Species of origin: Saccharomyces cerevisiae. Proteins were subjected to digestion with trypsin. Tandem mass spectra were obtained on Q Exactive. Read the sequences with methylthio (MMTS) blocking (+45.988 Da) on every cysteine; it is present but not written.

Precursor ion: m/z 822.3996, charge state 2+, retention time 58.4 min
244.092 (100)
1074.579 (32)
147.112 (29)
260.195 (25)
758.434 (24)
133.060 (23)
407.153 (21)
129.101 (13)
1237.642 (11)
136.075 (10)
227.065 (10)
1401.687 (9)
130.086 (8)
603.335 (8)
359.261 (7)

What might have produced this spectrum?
{"DQYYTNQKEDVLK": 0.99}

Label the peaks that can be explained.
y1-H2O 129.101 | y1-NH3 130.086 | Imm-Y 136.075 | y1 147.112 | b2-NH3 227.065 | b2 244.092 | y2 260.195 | y3 359.261 | b3 407.153 | y5 603.335 | y9 1074.579 | y10 1237.642

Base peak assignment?
The ion observed at m/z 244.092 is b2. It represents the first 2 residues (DQ), charge 1+.

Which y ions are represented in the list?
y1, y2, y3, y5, y9 and y10.

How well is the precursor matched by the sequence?
m/z calculated: 822.3992. Resulting error: +0.5 ppm.